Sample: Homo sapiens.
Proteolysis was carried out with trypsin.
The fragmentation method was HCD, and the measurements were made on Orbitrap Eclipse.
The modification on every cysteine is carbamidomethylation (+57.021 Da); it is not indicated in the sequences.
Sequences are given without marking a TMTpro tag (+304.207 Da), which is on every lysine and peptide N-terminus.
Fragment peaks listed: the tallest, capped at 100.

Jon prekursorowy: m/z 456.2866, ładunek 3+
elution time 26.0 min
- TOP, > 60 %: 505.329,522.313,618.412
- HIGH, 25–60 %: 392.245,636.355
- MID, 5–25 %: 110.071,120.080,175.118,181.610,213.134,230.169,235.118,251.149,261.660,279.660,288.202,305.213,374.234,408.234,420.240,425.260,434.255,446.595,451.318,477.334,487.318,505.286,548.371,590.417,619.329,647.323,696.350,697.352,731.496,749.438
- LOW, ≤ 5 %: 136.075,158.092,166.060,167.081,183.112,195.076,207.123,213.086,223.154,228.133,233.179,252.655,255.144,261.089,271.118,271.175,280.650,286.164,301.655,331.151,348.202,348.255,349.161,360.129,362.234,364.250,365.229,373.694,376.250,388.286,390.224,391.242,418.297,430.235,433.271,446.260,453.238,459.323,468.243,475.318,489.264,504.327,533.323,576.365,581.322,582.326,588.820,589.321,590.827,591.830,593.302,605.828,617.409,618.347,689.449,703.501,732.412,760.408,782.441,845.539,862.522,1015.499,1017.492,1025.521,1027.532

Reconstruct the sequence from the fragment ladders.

For the precursor at m/z 456.2866 in charge state 3+, the neutral mass is 1365.838 Da.

y series read C-terminus first; origin at water plus a proton (19.018):
y1 175.118: +156.100 = R
y2 288.202: +113.084 = L/I
y3 425.260: +137.058 = H
y4 522.313: +97.053 = P
y5 636.355: +114.042 = N
y6 749.438: +113.083 = L/I
y7 862.522: +113.084 = L/I
Interval from the last y ion to the full peptide (MH+): 504.32 = a gap that may be L/I + S, or T + V, after taking off the terminal +304.21 (this step gives no order)

b ladder, starting at 1.007 for a proton, read from the N-terminus:
b1 392.245: +391.238 = S with the terminal +304.21
b2 505.329: +113.084 = L/I
b3 618.412: +113.083 = L/I
b4 731.496: +113.084 = L/I
b5 845.539: +114.043 = N

Peptide matched to the spectrum: SLLLNPHLR, computed mass 1365.842 Da. The ladders do not distinguish L from I.

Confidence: secure
Peak labels: 505.329 is b(2); 522.313 is y(4); 618.412 is b(3); 392.245 is b(1); 636.355 is y(5); 175.118 is y(1); 288.202 is y(2); 261.660 is y(4) 2+; 235.118 is int. PH; 749.438 is y(6); 477.334 is a(2); 425.260 is y(3); 305.213 is whole tag; 408.234 is y(3)-NH3; 590.417 is a(3); 213.134 is y(3) 2+; 487.318 is b(2)-H2O; 731.496 is b(4); 505.286 is y(4)-NH3; 251.149 is int. HL; 110.071 is imm H; 619.329 is y(5)-NH3; 348.202 is int. PHL; 364.250 is a(1); 271.175 is y(2)-NH3; 845.539 is b(5); 158.092 is y(1)-NH3; 228.133 is int. LN; 862.522 is y(7); 223.154 is int. HL-CO; 732.412 is y(6)-NH3; 703.501 is a(4); 207.123 is int. PH-CO; 349.161 is int. NPH